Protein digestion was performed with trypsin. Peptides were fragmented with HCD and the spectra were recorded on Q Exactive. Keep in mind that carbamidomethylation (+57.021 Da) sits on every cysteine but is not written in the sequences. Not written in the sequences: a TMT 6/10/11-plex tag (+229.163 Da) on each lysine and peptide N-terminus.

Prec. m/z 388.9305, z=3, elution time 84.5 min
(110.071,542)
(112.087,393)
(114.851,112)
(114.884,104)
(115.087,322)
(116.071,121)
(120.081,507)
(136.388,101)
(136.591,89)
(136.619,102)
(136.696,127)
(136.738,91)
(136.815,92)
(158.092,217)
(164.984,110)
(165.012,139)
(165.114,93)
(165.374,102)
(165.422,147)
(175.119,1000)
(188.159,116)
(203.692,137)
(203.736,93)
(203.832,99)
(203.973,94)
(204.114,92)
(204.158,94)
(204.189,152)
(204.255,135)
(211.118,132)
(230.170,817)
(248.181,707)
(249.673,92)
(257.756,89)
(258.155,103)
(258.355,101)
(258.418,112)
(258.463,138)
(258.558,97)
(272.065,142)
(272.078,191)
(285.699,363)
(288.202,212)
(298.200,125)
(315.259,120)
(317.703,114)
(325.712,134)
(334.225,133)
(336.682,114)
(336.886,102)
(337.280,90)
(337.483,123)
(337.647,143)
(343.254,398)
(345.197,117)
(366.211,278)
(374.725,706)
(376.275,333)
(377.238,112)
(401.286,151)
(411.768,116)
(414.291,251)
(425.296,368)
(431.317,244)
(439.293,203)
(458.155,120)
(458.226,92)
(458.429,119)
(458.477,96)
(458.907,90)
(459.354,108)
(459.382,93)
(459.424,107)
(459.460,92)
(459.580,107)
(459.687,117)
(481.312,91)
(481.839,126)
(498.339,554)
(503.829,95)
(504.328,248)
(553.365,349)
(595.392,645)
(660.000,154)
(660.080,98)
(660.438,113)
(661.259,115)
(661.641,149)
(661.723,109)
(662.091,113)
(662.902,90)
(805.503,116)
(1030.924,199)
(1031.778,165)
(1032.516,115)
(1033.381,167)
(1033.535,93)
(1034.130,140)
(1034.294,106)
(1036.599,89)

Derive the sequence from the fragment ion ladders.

Charge 3+ and m/z 388.9305 put the neutral mass of the precursor at 1163.770 Da.

Reading the y ions from the C-terminus, with water plus a proton (19.018) as the start:
y1 175.119: +156.101 = R
y2 288.202: +113.083 = L/I
y3 401.286: +113.084 = L/I
y4 498.339: +97.053 = P
y5 595.392: +97.053 = P
From the final y ion to the whole peptide (MH+): 569.38 = an unassigned stretch

Here is the b series, read from the N-terminus and starting from a proton (1.007):
b1 343.254: +342.247 = L/I with the terminal +229.16
b2 414.291: +71.037 = A

The complement of y 595.392 lies 156.10 from b 414.291: R

The peptide in the match is LARPPLLR, at 1163.771 Da by calculation. The mass differences alone cannot distinguish L from I.

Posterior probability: 99%
Fragment assignments:
| m/z | ion |
|---|---|
| 112.087 | Imm-R-NH3 |
| 158.092 | y1-NH3 |
| 175.119 | y1 |
| 230.170 | whole tag |
| 249.673 | y4(2+) |
| 285.699 | b3(2+) |
| 288.202 | y2 |
| 298.200 | y5(2+) |
| 315.259 | a1 |
| 325.712 | b4-NH3(2+) |
| 334.225 | b4(2+) |
| 343.254 | b1 |
| 401.286 | y3 |
| 411.768 | y7(2+) |
| 414.291 | b2 |
| 439.293 | b6(2+) |
| 481.312 | y4-NH3 |
| 498.339 | y4 |
| 553.365 | b3-NH3 |
| 595.392 | y5 |
| 805.503 | y7-NH3 |